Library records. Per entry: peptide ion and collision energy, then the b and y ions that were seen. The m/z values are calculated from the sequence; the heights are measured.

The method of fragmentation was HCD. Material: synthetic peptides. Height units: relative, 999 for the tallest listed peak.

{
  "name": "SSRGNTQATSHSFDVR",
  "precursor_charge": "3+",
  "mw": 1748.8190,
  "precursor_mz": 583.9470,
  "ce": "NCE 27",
  "peaks": [[738.827, 999, "b14(2+)"], [274.187, 569, "y2"], [564.263, 90, "b11(2+)"], [623.315, 90, "y5"], [175.071, 60, "b2"], [760.374, 60, "y6"], [380.690, 50, "y6(2+)"], [802.380, 50, "b8"], [847.406, 50, "y7"], [990.460, 50, "b10"], [607.779, 40, "b12(2+)"], [903.428, 40, "b9"], [175.119, 30, "y1"], [401.694, 30, "b8(2+)"], [574.278, 30, "y10(2+)"], [731.343, 30, "b7"], [948.453, 30, "y8"], [424.206, 20, "y7(2+)"], [510.249, 20, "y9(2+)"], [536.283, 20, "y4"], [474.730, 10, "y8(2+)"], [1019.490, 10, "y9"]]
}

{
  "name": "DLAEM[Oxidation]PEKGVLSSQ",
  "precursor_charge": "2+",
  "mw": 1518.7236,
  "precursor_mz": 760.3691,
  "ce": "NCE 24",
  "peaks": [[944.505, 999, "y9"], [234.108, 889, "y2"], [147.076, 739, "y1"], [321.140, 649, "y3"], [1199.598, 529, "b11"], [1086.514, 470, "b10"], [576.233, 430, "b5"], [434.225, 340, "y4"], [429.198, 280, "b4"], [300.155, 250, "b3"], [1091.540, 250, "y10"], [229.118, 230, "b2"], [1286.630, 200, "b12"], [646.314, 190, "y12(2+)"], [600.302, 120, "b11(2+)"], [546.274, 110, "y10(2+)"], [610.795, 110, "y11(2+)"], [1373.662, 110, "b13"], [643.818, 90, "b12(2+)"], [543.760, 80, "b10(2+)"], [718.409, 80, "y7"], [1220.583, 80, "y11"], [987.445, 60, "b9"], [590.314, 50, "y6"], [802.329, 50, "b7"], [1291.620, 50, "y12"], [494.226, 40, "b9(2+)"], [687.334, 30, "b13(2+)"], [930.424, 30, "b8"], [472.756, 20, "y9(2+)"], [533.293, 20, "y5"], [847.452, 20, "y8"], [702.856, 10, "y13(2+)"]]
}

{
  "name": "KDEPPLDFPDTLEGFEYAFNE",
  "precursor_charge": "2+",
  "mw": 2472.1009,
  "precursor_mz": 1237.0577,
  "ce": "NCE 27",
  "peaks": [[942.457, 999, "b8"], [795.388, 669, "b7"], [1032.975, 589, "b18(2+)"], [262.103, 500, "y2"], [915.925, 460, "b16(2+)"], [409.172, 440, "y3"], [373.172, 430, "b3"], [997.457, 320, "b17(2+)"], [1106.510, 310, "b19(2+)"], [680.361, 300, "b6"], [851.404, 270, "b15(2+)"], [643.272, 250, "y5"], [480.209, 230, "y4"], [772.315, 120, "y6"], [1368.668, 120, "b12"], [777.870, 110, "b14(2+)"], [1105.447, 100, "y9"], [1154.536, 100, "b10"], [1497.711, 100, "b13"], [244.129, 80, "b2"], [470.225, 80, "b4"], [976.405, 80, "y8"], [1163.531, 80, "b20(2+)"], [1255.584, 70, "b11"], [749.359, 60, "b13(2+)"], [567.277, 50, "b5"]]
}

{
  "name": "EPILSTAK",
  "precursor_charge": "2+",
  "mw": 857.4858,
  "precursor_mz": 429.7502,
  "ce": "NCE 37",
  "peaks": [[406.230, 999, "y4"], [519.314, 709, "y5"], [218.150, 669, "y2"], [147.113, 599, "y1"], [319.198, 430, "y3"], [632.398, 290, "y6"], [365.229, 30, "y7(2+)"], [227.103, 20, "b2"], [641.350, 20, "b6"]]
}

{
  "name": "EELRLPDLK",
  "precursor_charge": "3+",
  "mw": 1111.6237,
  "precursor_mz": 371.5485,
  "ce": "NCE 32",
  "peaks": [[260.197, 999, "y2"], [147.113, 602, "y1"], [472.277, 359, "y4"], [375.224, 192, "y3"], [236.642, 90, "y4(2+)"], [371.235, 90, "y6(2+)"], [427.777, 51, "y7(2+)"], [585.361, 26, "y5"], [528.278, 13, "b4"]]
}

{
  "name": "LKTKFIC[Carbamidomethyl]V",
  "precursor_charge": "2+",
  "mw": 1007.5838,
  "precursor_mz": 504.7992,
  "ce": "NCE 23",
  "peaks": [[767.412, 999, "y6"], [446.260, 390, "b7(2+)"], [242.186, 370, "b2"], [278.117, 370, "y2"], [448.257, 230, "y7(2+)"], [731.481, 230, "b6"], [118.086, 60, "y1"], [618.397, 60, "b5"], [666.364, 60, "y5"], [891.512, 60, "b7"], [895.507, 60, "y7"], [391.201, 50, "y3"], [538.269, 50, "y4"], [343.234, 40, "b3"], [471.329, 30, "b4"], [366.244, 20, "b6(2+)"]]
}

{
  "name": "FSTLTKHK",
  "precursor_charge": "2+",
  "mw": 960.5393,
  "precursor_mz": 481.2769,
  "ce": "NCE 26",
  "peaks": [[727.446, 999, "y6"], [364.227, 599, "y6(2+)"], [284.172, 569, "y2"], [407.743, 529, "y7(2+)"], [513.314, 500, "y4"], [147.113, 470, "y1"], [235.108, 460, "b2"], [814.478, 410, "y7"], [626.398, 360, "y5"], [678.382, 120, "b6"], [336.155, 100, "b3"], [815.441, 100, "b7"]]
}

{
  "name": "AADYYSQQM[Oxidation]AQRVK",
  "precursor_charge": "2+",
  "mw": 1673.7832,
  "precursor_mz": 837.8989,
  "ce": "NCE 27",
  "peaks": [[709.348, 999, "y11(2+)"], [1091.563, 559, "y9"], [766.862, 390, "y12(2+)"], [402.282, 320, "y3"], [258.108, 300, "b3"], [421.172, 280, "b4"], [1254.626, 250, "y10"], [601.378, 240, "y5"], [715.312, 230, "b12(2+)"], [876.472, 220, "y7"], [584.235, 180, "b5"], [764.846, 170, "b13(2+)"], [748.413, 160, "y6"], [1004.531, 160, "y8"], [546.285, 150, "y9(2+)"], [627.817, 140, "y10(2+)"], [802.380, 80, "y13(2+)"], [530.341, 70, "y4"], [1429.616, 60, "b12"], [246.181, 50, "y2"], [147.113, 40, "y1"], [671.267, 40, "b6"]]
}

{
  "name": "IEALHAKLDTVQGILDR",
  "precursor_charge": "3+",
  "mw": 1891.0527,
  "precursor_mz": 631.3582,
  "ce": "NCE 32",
  "peaks": [[573.336, 999, "y5"], [701.394, 879, "y6"], [243.134, 450, "b2"], [314.171, 330, "b3"], [733.410, 310, "y13(2+)"], [175.119, 260, "y1"], [825.470, 240, "y15(2+)"], [403.230, 200, "y3"], [800.462, 150, "y7"], [889.992, 140, "y16(2+)"], [901.510, 140, "y8"], [1016.537, 140, "y9"], [1129.621, 130, "y10"], [516.314, 120, "y4"], [564.314, 100, "b5"], [565.314, 100, "y10(2+)"], [664.880, 100, "y12(2+)"], [290.146, 90, "y2"], [496.282, 90, "b9(2+)"], [546.806, 90, "b10(2+)"], [1257.716, 90, "y11"], [635.351, 80, "b6"], [763.446, 80, "b7"], [789.952, 80, "y14(2+)"], [596.340, 70, "b11(2+)"], [629.362, 60, "y11(2+)"], [991.557, 60, "b9"], [1191.673, 60, "b11"], [660.370, 50, "b12(2+)"], [1092.605, 50, "b10"], [351.201, 40, "y6(2+)"], [688.880, 40, "b13(2+)"], [1328.753, 40, "y12"], [427.255, 20, "b4"], [745.422, 20, "b14(2+)"], [859.478, 20, "b16(2+)"], [876.530, 20, "b8"]]
}

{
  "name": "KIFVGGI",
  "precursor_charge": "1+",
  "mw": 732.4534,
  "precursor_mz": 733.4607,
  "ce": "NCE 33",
  "peaks": [[488.323, 999, "b4"], [389.255, 989, "b3"], [492.282, 789, "y5"], [246.145, 599, "y3"], [345.213, 370, "y4"], [545.345, 360, "b5"], [602.366, 230, "b6"], [242.186, 220, "b2"], [132.102, 160, "y1"], [189.123, 90, "y2"], [605.366, 80, "y6"]]
}

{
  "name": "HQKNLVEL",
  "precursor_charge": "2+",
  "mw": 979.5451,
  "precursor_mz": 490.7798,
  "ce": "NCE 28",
  "peaks": [[720.415, 999, "b6"], [425.233, 673, "b7(2+)"], [360.711, 391, "b6(2+)"], [621.347, 326, "b5"], [261.145, 261, "y2"], [266.125, 261, "b2"], [132.102, 174, "y1"], [843.493, 174, "y7"], [715.435, 152, "y6"], [849.458, 152, "b7"], [311.177, 130, "b5(2+)"], [394.220, 87, "b3"], [360.213, 65, "y3"], [508.263, 65, "b4"]]
}

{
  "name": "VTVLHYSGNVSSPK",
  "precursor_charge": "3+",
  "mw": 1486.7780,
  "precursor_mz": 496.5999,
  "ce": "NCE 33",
  "peaks": [[538.262, 999, "y10(2+)"], [938.458, 929, "y9"], [775.394, 679, "y8"], [244.166, 639, "y2"], [694.862, 490, "y13(2+)"], [201.123, 450, "b2"], [1075.517, 320, "y10"], [594.804, 310, "y11(2+)"], [147.113, 220, "y1"], [418.230, 200, "y4"], [644.338, 200, "y12(2+)"], [331.198, 170, "y3"], [688.362, 170, "y7"], [971.495, 100, "b9"], [1188.601, 80, "y11"], [517.298, 70, "y5"], [550.335, 30, "b5"], [631.341, 20, "y6"]]
}

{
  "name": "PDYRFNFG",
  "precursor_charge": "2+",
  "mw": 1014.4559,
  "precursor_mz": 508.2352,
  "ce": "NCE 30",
  "peaks": [[918.410, 999, "y7"], [803.383, 649, "y6"], [793.363, 609, "b6"], [397.185, 509, "b6(2+)"], [223.108, 330, "y2"], [213.087, 280, "b2"], [470.719, 130, "b7(2+)"], [532.251, 110, "b4"], [640.320, 70, "y5"], [340.164, 60, "b5(2+)"], [679.320, 60, "b5"], [266.629, 30, "b4(2+)"]]
}